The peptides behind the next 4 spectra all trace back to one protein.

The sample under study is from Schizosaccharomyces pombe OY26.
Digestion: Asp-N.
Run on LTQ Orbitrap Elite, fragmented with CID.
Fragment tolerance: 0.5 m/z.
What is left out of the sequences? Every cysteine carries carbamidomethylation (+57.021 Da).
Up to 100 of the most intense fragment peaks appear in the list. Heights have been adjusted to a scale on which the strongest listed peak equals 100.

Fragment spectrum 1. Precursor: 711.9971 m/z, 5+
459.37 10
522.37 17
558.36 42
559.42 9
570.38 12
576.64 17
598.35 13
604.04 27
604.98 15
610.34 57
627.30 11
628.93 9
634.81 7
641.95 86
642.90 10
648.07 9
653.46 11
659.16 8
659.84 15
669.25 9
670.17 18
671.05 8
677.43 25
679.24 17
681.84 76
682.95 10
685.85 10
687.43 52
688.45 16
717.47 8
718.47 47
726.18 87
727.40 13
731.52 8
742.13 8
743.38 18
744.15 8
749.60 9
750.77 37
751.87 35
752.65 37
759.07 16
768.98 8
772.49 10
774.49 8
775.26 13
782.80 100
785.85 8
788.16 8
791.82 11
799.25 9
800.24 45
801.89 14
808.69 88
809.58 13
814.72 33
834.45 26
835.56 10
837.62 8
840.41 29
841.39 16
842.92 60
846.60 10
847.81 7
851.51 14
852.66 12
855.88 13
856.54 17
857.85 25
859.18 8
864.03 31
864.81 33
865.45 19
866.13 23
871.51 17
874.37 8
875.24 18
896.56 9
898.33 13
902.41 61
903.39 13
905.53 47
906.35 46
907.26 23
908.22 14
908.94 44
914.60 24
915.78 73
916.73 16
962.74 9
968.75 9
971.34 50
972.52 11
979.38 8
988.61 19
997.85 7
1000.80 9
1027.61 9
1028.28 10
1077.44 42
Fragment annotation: [(459.37, "y4"), (558.36, "y5"), (559.42, "y5 M+1"), (610.34, "b17 3+"), (687.43, "y6"), (688.45, "y6 M+1"), (726.18, "b14 2+"), (782.80, "b15 2+"), (808.69, "y14 2+"), (834.45, "y7"), (835.56, "y7 M+1"), (840.41, "b8"), (841.39, "b8 M+1"), (864.03, "b16 2+"), (914.60, "b17 2+"), (915.78, "y16 2+"), (971.34, "b18 2+"), (1077.44, "b20 2+")]
Candidates: {"DSRPASLLKPGITNLYTLIVKPDQTFEVRING": "very strong"}

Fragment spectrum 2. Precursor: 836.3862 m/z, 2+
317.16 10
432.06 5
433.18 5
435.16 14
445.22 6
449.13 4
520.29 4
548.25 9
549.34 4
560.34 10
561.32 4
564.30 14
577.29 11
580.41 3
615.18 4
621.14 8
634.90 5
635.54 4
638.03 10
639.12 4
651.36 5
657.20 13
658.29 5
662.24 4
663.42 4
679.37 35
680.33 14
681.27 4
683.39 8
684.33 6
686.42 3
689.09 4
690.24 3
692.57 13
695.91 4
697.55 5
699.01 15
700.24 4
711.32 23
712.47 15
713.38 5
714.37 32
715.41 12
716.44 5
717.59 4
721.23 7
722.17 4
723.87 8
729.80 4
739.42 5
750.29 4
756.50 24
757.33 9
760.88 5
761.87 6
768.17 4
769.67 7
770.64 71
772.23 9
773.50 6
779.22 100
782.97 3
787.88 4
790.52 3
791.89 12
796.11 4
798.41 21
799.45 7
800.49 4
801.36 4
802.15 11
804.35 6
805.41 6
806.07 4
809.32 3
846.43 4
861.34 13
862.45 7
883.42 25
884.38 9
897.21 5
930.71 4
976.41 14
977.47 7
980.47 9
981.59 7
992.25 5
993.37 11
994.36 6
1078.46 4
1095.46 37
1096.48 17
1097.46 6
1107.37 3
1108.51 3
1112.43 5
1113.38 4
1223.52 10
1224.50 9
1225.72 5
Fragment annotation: [(435.16, "b3"), (449.13, "y4"), (520.29, "a4"), (548.25, "b4"), (549.34, "b4 M+1"), (560.34, "y5-NH3"), (561.32, "y5-NH3 M+1"), (577.29, "y5"), (651.36, "a5"), (662.24, "b5-NH3"), (679.37, "b5"), (680.33, "b5 M+1"), (692.57, "b11 2+"), (770.64, "b13 2+"), (779.22, "y13 2+"), (798.41, "a6"), (809.32, "b6-NH3"), (846.43, "y8"), (883.42, "b7"), (884.38, "b7 M+1"), (976.41, "y9-NH3"), (977.47, "y9-NH3 M+1"), (980.47, "b8"), (981.59, "b8 M+1"), (993.37, "y9"), (994.36, "y9 M+1"), (1078.46, "b9-NH3"), (1095.46, "b9"), (1096.48, "b9 M+1"), (1223.52, "b10"), (1224.50, "b10 M+1")]
Candidates: {"DYRIMFGPDKCGVN": "very strong"}

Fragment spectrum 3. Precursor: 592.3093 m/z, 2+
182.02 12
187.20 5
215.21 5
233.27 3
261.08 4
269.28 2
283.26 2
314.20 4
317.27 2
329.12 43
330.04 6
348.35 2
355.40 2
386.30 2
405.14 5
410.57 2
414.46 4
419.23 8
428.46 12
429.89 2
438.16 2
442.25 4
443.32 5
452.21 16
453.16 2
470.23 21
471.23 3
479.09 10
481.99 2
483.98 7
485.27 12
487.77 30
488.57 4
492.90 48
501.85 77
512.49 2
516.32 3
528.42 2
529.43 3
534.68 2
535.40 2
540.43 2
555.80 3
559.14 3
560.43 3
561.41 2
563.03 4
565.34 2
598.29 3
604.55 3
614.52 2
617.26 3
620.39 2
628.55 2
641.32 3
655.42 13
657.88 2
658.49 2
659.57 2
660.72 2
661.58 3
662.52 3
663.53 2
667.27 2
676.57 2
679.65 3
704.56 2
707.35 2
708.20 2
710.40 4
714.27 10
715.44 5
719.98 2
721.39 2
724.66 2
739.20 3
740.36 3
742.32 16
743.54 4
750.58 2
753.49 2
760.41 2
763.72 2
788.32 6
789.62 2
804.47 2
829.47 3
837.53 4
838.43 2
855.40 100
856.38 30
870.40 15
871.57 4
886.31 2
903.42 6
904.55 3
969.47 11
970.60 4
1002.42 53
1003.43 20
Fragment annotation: [(182.02, "y1"), (314.20, "b3"), (329.12, "y2"), (419.23, "b8-H2O 2+"), (428.46, "b8 2+"), (452.21, "b4-H2O"), (470.23, "b4"), (471.23, "b4 M+1"), (485.27, "y8 2+"), (492.90, "b9-H2O 2+"), (501.85, "b9 2+"), (598.29, "b5"), (655.42, "b6"), (714.27, "y6"), (715.44, "y6 M+1"), (742.32, "b7"), (855.40, "b8"), (856.38, "b8 M+1"), (870.40, "y7"), (871.57, "y7 M+1"), (969.47, "y8"), (970.60, "y8 M+1"), (1002.42, "b9"), (1003.43, "b9 M+1")]
Candidates: {"DVVRQGSLFY": "very strong"}

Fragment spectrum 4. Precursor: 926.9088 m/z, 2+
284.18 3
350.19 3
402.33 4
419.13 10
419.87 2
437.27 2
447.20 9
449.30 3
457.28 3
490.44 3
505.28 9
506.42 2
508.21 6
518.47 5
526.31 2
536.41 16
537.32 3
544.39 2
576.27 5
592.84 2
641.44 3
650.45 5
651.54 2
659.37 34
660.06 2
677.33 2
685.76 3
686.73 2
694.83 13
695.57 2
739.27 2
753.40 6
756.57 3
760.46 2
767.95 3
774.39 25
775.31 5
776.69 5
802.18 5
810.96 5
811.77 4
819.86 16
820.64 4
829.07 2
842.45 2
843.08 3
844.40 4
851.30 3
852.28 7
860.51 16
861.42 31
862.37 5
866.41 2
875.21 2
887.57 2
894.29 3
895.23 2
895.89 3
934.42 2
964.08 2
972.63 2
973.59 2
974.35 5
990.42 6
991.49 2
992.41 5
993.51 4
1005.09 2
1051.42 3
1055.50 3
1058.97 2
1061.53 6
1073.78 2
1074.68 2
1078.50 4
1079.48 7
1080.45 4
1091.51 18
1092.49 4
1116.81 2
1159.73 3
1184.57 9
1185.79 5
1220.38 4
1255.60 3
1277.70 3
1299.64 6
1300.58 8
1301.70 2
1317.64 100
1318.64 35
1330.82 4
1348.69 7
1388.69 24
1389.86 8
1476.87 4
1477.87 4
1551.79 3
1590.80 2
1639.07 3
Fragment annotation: [(284.18, "b3-H2O"), (437.27, "a4"), (447.20, "b4-H2O"), (505.28, "y4"), (506.42, "y4 M+1"), (508.21, "a5"), (536.41, "b5"), (537.32, "b5 M+1"), (576.27, "y5"), (659.37, "y12 2+ or y6-H2O"), (677.33, "y6"), (694.83, "y13 2+"), (774.39, "y7"), (775.31, "y7 M+1"), (819.86, "y15 2+"), (844.40, "y8-NH3"), (860.51, "b16 2+ or y16-H2O 2+"), (861.42, "y8"), (862.37, "y8 M+1"), (974.35, "b9-H2O"), (990.42, "y9"), (991.49, "y9 M+1"), (992.41, "b9"), (993.51, "b9 M+1"), (1061.53, "b10-H2O"), (1079.48, "b10"), (1080.45, "b10 M+1"), (1091.51, "y10"), (1092.49, "y10 M+1"), (1277.70, "b12"), (1299.64, "y12-H2O"), (1300.58, "y12-NH3"), (1301.70, "y12-NH3 M+1"), (1317.64, "y12"), (1318.64, "y12 M+1"), (1348.69, "b13"), (1388.69, "y13"), (1389.86, "y13 M+1"), (1476.87, "b14"), (1477.87, "b14 M+1"), (1551.79, "y14"), (1590.80, "b15")]
Candidates: {"DVSYAPETESPTAKNED": "very strong"}

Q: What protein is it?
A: Calnexin homolog (cal1, P36581).

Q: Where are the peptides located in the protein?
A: DYRIMFGPDKCGVN (153-166), DSRPASLLKPGITNLYTLIVKPDQTFEVRING (189-220), DVVRQGSLFY (221-230), DVSYAPETESPTAKNED (544-560).

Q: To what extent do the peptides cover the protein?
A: They cover 13% of the protein, 73 of its 560 residues.